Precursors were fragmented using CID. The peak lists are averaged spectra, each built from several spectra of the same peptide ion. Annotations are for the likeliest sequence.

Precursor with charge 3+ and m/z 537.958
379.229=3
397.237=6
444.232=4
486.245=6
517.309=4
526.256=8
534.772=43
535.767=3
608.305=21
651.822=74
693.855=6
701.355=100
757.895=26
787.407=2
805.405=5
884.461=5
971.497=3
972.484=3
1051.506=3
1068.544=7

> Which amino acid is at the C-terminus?
It is arginine (R).

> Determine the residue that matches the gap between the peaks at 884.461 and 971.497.
The residue matching the gap of 87.036 is serine (S), residue mass 87.032.

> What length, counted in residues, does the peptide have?
Number of residues: 15.

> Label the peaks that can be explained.
- y7, 787.407
- y8 +P, 884.461
- y9 +S, 971.497
- y9²⁺, 486.245
- y10 +P, 1068.544
- y10²⁺, 534.772
- y11²⁺ +F, 608.305
- y12²⁺ +S, 651.822
- y13²⁺ +V, 701.355
- y14²⁺ +L, 757.895
- b4, 397.237
- y10-NH3, 1051.506
- y10-NH3²⁺, 526.256
- b4-H2O, 379.229

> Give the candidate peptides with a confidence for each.
PLVSFPSPSSANRPR, probability 0.99

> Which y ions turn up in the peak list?
y7, y8, y9, y10, y11, y12, y13 and y14.

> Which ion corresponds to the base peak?
Identity of m/z 701.355: y13²⁺ - the last 13 residues (VSFPSPSSANRPR), charge 2+.

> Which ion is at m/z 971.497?
The peak at m/z 971.497 is assigned to y9, which represents the last 9 residues (SPSSANRPR), charge 1+.